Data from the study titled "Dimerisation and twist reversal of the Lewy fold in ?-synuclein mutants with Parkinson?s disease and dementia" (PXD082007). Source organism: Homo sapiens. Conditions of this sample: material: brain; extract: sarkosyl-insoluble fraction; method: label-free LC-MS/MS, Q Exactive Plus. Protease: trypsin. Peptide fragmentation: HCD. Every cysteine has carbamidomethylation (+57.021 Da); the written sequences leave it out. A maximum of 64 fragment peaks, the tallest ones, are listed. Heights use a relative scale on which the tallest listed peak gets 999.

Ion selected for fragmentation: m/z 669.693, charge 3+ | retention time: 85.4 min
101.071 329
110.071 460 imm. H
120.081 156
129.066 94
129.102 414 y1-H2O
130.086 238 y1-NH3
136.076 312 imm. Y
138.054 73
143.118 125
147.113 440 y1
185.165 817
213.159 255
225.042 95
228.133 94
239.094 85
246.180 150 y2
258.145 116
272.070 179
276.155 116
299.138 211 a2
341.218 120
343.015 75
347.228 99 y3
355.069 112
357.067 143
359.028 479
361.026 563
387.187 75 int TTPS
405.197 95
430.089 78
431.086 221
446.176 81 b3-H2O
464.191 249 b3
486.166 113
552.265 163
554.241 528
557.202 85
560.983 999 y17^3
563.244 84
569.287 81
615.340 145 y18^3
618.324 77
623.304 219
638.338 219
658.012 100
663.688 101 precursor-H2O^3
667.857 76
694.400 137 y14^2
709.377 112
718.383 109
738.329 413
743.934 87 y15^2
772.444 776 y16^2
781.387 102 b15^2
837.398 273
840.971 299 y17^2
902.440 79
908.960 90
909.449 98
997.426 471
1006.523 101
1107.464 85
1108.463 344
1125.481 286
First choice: YYHGVSGALRATTPSVTVK, high
Monoisotopic mass: 2006.0585 Da; Share of listed intensity explained: 38%; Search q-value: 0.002; Protein match: E3 ubiquitin-protein ligase HECW1 (HECW1, Q76N89); Location: 162-180; Protein's organism: Homo sapiens
Likely also present: LVQCVDAFEEK (2+), giving 213.159 = b2 | 276.155 = y2 | 341.218 = b3 | 405.197 = y3 | 552.265 = y4 | 623.304 = y5 | 738.329 = y6 | 837.398 = y7 | 997.426 = y8 | 1125.481 = y9